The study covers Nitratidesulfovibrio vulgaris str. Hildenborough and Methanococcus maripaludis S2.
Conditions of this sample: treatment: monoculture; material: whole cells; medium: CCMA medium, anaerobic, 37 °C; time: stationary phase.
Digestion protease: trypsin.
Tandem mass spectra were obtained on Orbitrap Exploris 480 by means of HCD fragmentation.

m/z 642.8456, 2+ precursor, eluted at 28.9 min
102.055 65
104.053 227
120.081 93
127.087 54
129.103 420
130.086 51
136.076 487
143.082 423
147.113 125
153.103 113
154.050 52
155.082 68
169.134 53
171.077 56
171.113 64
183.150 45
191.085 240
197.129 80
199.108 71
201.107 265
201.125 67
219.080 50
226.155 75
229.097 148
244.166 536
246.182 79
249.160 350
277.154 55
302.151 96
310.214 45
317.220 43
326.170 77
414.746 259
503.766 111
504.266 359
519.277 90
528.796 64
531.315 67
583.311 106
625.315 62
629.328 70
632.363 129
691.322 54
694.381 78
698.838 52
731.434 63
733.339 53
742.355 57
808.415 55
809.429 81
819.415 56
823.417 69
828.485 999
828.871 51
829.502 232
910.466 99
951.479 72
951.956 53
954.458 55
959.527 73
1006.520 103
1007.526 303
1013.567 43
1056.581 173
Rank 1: IDPMPVITGDVK (prob. 0.90)
Molecular formula: C57H97N13O18S
Monoisotopic mass: 1283.6795 Da
Matched intensity: 34%
Protein: Indolepyruvate oxidoreductase subunit beta 2 (iorB2, Q6LZB5)
Ion assignments: 104.053 (M immonium) | 129.103 (y1-18) | 130.086 (y1-17) | 147.113 (y1) | 201.125 (a2) | 246.182 (y2) | 310.214 (int(PVI)) | 326.170 (b3) | 414.746 (y8^2) | 519.277 (y5) | 528.796 (y10^2) | 583.311 (int(PVITGD)) | 632.363 (y6) | 731.434 (y7) | 828.485 (y8) | 959.527 (y9) | 1056.581 (y10)
Probably mixed in: SMGPFM[+15.9949]PHRLPESMMEYTSVPK/4 at m/z 642.80, with 219.080 (b2) | 244.166 (y2) | 531.315 (y5) | 694.381 (y6) | 823.417 (y7) | 954.458 (y8)